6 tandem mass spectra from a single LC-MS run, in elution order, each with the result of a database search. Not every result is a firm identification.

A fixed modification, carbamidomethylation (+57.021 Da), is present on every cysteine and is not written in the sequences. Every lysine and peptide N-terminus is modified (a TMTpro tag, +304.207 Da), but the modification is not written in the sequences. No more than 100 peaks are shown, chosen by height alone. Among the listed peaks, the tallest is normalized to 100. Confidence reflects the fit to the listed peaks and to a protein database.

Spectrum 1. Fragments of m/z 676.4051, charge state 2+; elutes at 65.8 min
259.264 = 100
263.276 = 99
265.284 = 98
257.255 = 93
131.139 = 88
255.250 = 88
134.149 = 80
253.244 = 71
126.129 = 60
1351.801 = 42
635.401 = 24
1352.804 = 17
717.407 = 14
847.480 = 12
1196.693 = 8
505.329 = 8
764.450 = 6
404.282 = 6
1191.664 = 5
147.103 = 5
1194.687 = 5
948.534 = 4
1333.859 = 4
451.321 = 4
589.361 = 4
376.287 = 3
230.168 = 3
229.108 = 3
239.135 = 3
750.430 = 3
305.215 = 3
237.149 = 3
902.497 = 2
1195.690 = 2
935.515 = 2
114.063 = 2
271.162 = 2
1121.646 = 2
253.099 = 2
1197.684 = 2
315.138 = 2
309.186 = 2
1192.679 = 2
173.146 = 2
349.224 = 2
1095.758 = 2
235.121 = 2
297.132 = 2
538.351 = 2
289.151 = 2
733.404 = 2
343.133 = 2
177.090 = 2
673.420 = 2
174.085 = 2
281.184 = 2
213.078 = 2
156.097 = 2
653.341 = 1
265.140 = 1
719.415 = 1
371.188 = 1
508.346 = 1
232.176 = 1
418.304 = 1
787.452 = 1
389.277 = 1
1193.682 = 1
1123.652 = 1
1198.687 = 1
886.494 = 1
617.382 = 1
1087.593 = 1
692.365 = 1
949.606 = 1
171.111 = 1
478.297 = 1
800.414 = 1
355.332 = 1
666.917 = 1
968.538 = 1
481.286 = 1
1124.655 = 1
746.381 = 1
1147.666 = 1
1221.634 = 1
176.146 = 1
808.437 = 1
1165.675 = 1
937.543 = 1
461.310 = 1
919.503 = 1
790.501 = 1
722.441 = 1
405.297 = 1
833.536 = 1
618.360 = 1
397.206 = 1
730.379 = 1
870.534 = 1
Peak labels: y1 +K = 451.321 | y2 +S = 538.351 | y3 +P = 635.401 | y4 +D = 750.430 | y5 +P = 847.480 | y6 +T = 948.534 | b1 +V = 404.282 | b2 +T = 505.329 | b4 +PD = 717.407 | y4-NH3 = 733.404 | a1 = 376.287 | precursor = 1351.801 | whole tag = 305.215 | reporter ion = 126.129 | reporter ion = 131.139 | reporter ion = 134.149 | precursor 13C = 1352.804
Proposed sequence: VTPDPSK
How sure: 0.90

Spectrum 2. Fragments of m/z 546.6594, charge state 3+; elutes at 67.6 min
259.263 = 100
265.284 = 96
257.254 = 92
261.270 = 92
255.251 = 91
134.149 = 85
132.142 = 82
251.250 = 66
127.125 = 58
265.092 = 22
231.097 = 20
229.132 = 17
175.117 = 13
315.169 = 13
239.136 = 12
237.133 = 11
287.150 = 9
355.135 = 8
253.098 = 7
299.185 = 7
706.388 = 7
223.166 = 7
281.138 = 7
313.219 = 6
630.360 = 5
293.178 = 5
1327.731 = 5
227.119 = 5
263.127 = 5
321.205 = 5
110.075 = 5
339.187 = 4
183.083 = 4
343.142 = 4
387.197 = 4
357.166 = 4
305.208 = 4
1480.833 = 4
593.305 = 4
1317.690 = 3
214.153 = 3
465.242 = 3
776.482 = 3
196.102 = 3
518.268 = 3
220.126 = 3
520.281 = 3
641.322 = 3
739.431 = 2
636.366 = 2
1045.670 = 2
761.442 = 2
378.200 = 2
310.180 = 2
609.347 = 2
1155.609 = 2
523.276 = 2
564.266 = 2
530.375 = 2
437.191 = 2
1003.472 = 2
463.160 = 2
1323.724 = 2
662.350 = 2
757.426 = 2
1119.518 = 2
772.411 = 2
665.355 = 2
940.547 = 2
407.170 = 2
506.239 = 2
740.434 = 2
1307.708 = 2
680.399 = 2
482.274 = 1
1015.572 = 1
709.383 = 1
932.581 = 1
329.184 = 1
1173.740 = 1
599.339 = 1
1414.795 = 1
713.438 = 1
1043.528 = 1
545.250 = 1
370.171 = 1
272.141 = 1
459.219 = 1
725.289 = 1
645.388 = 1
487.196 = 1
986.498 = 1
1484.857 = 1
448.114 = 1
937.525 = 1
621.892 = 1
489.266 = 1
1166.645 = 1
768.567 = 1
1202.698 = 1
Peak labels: y1 +R = 175.117 | y3 +PD = 387.197 | y5 +IK = 932.581 | y6 +L = 1045.670 | y7 +Q = 1173.740 | b1 +C = 465.242 | b2 +Q = 593.305 | b3 +L = 706.388 | y3-NH3 = 370.171 | reporter ion = 127.125 | reporter ion = 132.142 | reporter ion = 134.149
Proposed sequence: CQLIKPDR
How sure: 0.90

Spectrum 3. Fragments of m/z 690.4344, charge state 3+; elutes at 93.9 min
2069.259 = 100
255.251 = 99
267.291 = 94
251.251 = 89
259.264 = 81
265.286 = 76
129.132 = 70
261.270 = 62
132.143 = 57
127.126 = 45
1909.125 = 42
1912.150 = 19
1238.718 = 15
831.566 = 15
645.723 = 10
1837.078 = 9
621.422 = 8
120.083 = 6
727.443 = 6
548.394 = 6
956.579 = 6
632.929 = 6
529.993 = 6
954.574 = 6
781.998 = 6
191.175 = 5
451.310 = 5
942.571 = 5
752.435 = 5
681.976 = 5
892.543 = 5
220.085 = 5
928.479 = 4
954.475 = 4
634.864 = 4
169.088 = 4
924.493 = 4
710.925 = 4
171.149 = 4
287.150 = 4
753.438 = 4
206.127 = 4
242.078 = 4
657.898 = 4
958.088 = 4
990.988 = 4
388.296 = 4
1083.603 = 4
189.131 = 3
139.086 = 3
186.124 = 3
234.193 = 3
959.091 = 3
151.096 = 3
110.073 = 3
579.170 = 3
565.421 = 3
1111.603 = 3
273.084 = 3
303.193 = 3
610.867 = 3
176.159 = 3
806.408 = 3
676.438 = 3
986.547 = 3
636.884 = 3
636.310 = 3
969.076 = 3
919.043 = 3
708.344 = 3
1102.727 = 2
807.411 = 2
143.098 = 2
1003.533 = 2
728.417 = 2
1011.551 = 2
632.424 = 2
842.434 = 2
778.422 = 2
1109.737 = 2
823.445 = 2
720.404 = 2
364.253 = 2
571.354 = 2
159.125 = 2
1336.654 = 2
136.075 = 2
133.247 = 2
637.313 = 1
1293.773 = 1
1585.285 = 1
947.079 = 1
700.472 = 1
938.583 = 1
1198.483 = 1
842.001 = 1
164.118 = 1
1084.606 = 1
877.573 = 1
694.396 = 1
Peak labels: y1 +K = 451.310 | y3 +GI = 621.422 | y5 +PL = 831.566 | y6^2+ +K = 632.424 | y7^2+ +V = 681.976 | y9^2+ +EA = 781.998 | b3 +SDE = 636.310 | b5 +AV = 806.408 | b6 +K = 1238.718 | b6-H2O^2+ = 610.867 | a1 = 364.253 | a5 = 778.422 | precursor = 2069.259 | reporter ion = 127.126 | reporter ion = 129.132 | reporter ion = 132.143 | b3 13C = 637.313 | b5 13C = 807.411
Proposed sequence: SDEAVKPLGIK
How sure: 0.90

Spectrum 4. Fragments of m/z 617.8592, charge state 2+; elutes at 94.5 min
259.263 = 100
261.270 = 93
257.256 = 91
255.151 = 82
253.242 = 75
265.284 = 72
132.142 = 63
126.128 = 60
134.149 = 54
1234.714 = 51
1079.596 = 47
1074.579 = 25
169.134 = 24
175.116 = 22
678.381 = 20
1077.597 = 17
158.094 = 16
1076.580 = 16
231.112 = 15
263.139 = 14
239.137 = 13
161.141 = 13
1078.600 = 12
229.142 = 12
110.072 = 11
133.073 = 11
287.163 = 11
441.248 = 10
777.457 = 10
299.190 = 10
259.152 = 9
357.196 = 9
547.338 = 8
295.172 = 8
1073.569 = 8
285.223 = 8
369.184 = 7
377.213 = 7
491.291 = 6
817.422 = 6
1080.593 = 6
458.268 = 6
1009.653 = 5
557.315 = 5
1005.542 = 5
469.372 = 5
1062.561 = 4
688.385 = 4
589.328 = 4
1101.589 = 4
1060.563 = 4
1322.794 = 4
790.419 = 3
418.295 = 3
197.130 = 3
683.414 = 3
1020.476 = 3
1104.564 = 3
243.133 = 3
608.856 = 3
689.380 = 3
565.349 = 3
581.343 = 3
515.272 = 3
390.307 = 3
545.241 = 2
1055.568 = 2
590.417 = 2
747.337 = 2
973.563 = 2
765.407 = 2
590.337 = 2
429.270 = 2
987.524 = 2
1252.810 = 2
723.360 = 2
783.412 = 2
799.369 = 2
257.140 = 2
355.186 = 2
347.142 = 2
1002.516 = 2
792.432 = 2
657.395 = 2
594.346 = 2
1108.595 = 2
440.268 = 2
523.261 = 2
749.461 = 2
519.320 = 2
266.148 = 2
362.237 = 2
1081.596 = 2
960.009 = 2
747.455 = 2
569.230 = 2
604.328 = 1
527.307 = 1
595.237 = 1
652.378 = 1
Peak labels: y1 +R = 175.116 | y4 +PVS = 458.268 | y6 +MV = 688.385 | y7 +E = 817.422 | b1 +L = 418.295 | b2 +E = 547.338 | b3 +M = 678.381 | b4 +V = 777.457 | b6 +PV = 973.563 | y1-NH3 = 158.094 | y4-H2O = 440.268 | y4-NH3 = 441.248 | a1 = 390.307 | precursor-H2O^2+ = 608.856 | precursor = 1234.714 | reporter ion = 126.128 | reporter ion = 132.142 | reporter ion = 134.149
Proposed sequence: LEMVPVSR
How sure: 0.90

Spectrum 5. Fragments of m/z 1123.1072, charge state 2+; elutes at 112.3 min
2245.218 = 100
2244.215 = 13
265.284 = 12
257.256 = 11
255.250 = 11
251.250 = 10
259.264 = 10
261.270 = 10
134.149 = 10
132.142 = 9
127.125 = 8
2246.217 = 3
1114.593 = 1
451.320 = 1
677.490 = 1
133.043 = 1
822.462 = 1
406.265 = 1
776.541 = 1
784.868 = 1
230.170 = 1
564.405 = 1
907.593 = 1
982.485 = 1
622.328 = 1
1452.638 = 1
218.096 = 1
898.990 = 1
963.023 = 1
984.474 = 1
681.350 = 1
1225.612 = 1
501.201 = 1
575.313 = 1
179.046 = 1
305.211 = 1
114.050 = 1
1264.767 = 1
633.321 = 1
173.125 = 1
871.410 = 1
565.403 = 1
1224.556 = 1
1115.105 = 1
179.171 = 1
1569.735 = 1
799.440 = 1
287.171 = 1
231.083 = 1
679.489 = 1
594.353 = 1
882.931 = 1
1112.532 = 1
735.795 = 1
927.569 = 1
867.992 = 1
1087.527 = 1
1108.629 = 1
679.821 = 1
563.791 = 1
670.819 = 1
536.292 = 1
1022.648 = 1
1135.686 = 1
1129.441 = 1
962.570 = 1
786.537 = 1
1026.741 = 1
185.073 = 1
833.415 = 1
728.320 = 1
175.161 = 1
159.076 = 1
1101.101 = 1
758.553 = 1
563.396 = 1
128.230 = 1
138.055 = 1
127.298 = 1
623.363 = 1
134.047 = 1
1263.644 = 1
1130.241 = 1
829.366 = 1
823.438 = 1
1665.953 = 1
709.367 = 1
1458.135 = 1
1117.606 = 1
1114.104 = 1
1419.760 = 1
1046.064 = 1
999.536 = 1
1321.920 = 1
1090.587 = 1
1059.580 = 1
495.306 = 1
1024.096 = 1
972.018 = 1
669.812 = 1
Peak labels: y1 +K = 451.320 | y2 +L = 564.405 | y3 +I = 677.490 | y4 +V = 776.541 | y5 +M = 907.593 | y7 +NN = 1135.686 | b1 +T = 406.265 | b3 +SE = 622.328 | b4 +S = 709.367 | b5 +L = 822.462 | b6 +C = 982.485 | b10-NH3 = 1452.638 | a3 = 594.353 | precursor-H2O^2+ = 1114.104 | precursor-NH3^2+ = 1114.593 | precursor = 2245.218 | immonium C(cam) = 133.043 | reporter ion = 127.125 | reporter ion = 132.142 | reporter ion = 134.149 | immonium C(cam) 13C = 134.047 | y2 13C = 565.403 | precursor 13C = 2246.217
Proposed sequence: TSESLCQNNMVILK
How sure: 0.60

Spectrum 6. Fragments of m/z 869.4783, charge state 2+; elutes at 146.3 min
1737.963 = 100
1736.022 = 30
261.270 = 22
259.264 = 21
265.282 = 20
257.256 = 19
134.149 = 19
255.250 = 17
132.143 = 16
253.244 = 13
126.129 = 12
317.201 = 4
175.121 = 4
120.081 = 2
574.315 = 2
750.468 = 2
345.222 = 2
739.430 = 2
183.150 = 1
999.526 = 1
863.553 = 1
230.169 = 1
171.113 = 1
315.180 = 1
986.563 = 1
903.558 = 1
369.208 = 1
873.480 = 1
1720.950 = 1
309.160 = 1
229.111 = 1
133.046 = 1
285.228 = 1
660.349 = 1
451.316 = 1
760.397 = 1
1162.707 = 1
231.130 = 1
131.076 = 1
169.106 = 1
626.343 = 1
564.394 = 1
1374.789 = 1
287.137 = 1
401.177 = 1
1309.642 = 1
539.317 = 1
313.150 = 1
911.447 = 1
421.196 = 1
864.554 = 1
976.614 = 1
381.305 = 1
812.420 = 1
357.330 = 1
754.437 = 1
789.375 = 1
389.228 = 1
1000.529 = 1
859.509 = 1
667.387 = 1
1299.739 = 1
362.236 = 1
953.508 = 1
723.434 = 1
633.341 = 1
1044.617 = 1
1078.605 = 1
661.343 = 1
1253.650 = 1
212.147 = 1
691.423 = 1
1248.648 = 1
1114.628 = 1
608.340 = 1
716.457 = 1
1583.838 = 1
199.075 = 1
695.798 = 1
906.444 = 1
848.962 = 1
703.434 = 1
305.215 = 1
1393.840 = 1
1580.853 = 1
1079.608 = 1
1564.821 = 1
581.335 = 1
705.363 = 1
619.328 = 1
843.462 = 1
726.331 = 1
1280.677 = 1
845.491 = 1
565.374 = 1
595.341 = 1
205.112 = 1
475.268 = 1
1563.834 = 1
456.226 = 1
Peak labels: y1 +R = 175.121 | y3 +AV = 345.222 | y5 +WE = 660.349 | y6 +E = 789.375 | y8 +PL = 999.526 | b2 +FS = 539.317 | b3 +S = 626.343 | b4 +L = 739.430 | b7 +PLE = 1078.605 | b11 = 1563.834 | b3-H2O = 608.340 | immonium F = 120.081 | whole tag = 305.215 | reporter ion = 126.129 | reporter ion = 132.143 | reporter ion = 134.149 | y8 13C = 1000.529 | b7 13C = 1079.608
Proposed sequence: FSSLPLEWEAVR
How sure: 0.90

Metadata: The sample originates from Cricetulus griseus. Sample conditions: run type: fraction series; strain: CHO-K1 GS; material: cells; extract: tryptic peptides, high pH reversed-phase fraction; fraction: fraction 3. The digest was prepared with trypsin. The instrument was timsTOF Pro.